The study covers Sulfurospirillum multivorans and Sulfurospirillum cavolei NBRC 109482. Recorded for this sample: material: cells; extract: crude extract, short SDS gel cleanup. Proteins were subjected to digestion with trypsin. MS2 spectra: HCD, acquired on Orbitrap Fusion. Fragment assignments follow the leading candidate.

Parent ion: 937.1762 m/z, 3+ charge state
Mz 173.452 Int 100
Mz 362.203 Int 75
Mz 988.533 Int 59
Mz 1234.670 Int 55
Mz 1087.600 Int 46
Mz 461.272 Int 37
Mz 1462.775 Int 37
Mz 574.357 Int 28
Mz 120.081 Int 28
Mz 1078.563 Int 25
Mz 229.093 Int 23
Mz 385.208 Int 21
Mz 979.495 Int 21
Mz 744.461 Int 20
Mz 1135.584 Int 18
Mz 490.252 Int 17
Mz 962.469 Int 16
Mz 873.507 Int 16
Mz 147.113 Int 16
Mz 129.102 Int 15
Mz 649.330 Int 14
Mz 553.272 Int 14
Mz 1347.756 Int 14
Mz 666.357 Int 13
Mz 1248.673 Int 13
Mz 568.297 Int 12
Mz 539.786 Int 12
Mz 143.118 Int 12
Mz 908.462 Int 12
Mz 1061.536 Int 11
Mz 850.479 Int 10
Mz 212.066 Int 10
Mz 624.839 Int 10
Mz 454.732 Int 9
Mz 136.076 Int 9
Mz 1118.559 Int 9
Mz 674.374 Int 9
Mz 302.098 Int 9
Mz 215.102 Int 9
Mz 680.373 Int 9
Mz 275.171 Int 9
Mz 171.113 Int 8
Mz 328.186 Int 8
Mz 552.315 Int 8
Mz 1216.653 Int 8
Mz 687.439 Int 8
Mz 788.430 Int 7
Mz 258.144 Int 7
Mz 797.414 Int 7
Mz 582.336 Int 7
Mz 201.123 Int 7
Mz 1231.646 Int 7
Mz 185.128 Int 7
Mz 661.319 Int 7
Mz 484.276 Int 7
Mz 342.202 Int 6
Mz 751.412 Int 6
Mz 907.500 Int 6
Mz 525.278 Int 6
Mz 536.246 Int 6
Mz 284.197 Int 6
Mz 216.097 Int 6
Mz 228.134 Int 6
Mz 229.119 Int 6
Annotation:
* 147.113 = y1 +K
* 275.171 = y2 +Q
* 362.203 = y3 +S
* 461.272 = y4 +V
* 574.357 = y5 +I
* 687.439 = y6 +I
* 744.461 = y7 +G
* 873.507 = y8 +E
* 988.533 = y9 +D
* 1087.600 = y10 +V
* 1234.670 = y11 +F
* 674.374 = y12^2 +I
* 229.093 = b2 +NN
* 553.272 = b6
* 666.357 = b7 +L
* 908.462 = b9 +NQ
* 979.495 = b10 +A
* 1078.563 = b11 +V
* 1135.584 = b12 +G
* 1248.673 = b13 +L
* 1462.775 = b15 +VD
* 129.102 = y1-18
* 258.144 = y2-17
* 1216.653 = y11-18
* 907.500 = y17-17^2
* 212.066 = b2-17
* 536.246 = b6-17
* 649.330 = b7-17
* 962.469 = b10-17
* 1061.536 = b11-17
* 1118.559 = b12-17
* 1231.646 = b13-17
* 525.278 = a6
* 143.118 = int. GL-28
* 171.113 = int. GL
* 201.123 = int. DI-28
* 215.102 = int. VD
* 216.097 = int. SQ
* 228.134 = int. LN
* 229.119 = int. DI
* 284.197 = int. GLL
* 302.098 = int. DEG
* 328.186 = int. LVD
* 385.208 = int. GLVD
* 552.315 = int. PGGLLN
* 120.081 = imm(F)
Candidates, best first:
- NNPGGLLNQAVGLVDIFVDEGIIVSQK [99%]
Elemental formula: C125H205N33O40 | Theoretical neutral mass: 2808.5022 Da | Precursor error: +1.6 ppm | Protein match: Carboxy-terminal-processing protease (prc2, A0AA86DYI4) | Protein positions: 236-262 | Measured neutral mass: 2808.507 Da | Order not fixed by the main ion series: P3-L6, N8-Q9, V14-D15